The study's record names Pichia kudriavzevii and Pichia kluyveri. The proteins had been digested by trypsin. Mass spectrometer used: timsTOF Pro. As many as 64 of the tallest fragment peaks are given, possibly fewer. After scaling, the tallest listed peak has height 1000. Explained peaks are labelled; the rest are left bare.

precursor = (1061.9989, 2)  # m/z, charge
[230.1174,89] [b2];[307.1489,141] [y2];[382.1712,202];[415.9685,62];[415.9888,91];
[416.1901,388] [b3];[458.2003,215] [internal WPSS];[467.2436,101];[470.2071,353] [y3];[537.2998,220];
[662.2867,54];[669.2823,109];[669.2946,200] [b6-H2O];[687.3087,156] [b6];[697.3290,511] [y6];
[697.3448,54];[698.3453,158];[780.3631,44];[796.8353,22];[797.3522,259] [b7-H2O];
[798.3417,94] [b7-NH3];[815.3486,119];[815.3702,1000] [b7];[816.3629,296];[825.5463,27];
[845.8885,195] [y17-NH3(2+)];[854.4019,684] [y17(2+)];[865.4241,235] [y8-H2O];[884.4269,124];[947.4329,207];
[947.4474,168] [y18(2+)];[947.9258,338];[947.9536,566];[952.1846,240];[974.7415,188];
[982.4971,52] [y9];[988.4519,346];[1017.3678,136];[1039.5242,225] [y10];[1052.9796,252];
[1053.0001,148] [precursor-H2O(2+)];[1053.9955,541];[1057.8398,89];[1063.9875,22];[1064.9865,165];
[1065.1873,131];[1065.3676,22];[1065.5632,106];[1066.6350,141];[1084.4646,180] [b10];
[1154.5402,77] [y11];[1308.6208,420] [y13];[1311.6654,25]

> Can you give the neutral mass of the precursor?
M = (m/z − 1.00728) × 2 = 2121.983 Da.

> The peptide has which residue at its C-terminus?
Lysine, i.e. K.

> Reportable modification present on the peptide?
Yes, the following: deamidation on N10 and carbamidomethylation on C19.

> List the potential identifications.
1. TQWPSSQPGN(deam)GVSVGGLYC(cam)K (very strong)

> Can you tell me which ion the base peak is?
The ion b7 gives the peak at m/z 815.3702; it corresponds to the first 7 residues (TQWPSSQ), charge 1+.

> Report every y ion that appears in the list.
y2, y3, y6, y9, y10, y11, y13, y17 and y18.

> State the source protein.
Cytochrome b-c1 complex subunit Rieske, mitochondrial (BOH78_3462, A0A1V2LJP4, Pichia kudriavzevii), residues 201 to 220 (not unique: other genes encoding it, 3).